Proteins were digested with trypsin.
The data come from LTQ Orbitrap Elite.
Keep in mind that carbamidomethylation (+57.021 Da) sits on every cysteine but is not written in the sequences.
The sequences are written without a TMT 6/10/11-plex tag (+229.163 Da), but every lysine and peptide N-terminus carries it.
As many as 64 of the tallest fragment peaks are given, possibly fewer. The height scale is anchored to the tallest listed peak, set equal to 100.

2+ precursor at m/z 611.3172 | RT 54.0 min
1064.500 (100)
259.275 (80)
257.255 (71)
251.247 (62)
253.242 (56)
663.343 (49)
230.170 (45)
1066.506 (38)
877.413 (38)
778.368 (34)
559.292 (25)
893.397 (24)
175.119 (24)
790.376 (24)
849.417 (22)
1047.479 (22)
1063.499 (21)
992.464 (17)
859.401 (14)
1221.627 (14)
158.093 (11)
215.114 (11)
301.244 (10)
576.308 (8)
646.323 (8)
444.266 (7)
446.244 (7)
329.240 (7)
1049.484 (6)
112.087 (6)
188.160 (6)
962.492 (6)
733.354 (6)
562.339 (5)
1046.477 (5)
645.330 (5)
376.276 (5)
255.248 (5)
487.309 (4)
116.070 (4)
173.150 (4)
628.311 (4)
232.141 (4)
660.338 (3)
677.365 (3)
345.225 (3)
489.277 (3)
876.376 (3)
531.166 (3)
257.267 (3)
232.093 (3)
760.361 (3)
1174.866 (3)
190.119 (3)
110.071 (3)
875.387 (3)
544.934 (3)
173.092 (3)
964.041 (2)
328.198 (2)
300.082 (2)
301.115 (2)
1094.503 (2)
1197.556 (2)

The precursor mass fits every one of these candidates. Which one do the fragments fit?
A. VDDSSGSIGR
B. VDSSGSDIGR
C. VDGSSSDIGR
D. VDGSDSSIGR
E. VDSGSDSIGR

A
Matched b and y ions per candidate: 15 for A, 8 for B, 8 for C, 9 for D and 9 for E.

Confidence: 0.99
Matched peaks:
175.119	y(1)
232.141	y(2)
345.225	y(3)
489.277	y(5)
576.308	y(6)
663.343	y(7)
778.368	y(8)
893.397	y(9)
329.240	b(1)
444.266	b(2)
559.292	b(3)
646.323	b(4)
733.354	b(5)
790.376	b(6)
877.413	b(7)
158.093	y(1)-NH3
215.114	y(2)-NH3
328.198	y(3)-NH3
645.330	y(7)-H2O
760.361	y(8)-H2O
875.387	y(9)-H2O
876.376	y(9)-NH3
628.311	b(4)-H2O
859.401	b(7)-H2O
301.244	a(1)
849.417	a(7)
1221.627	parent
232.093	internal SSG
112.087	imm(R-NH3)
230.170	intact tag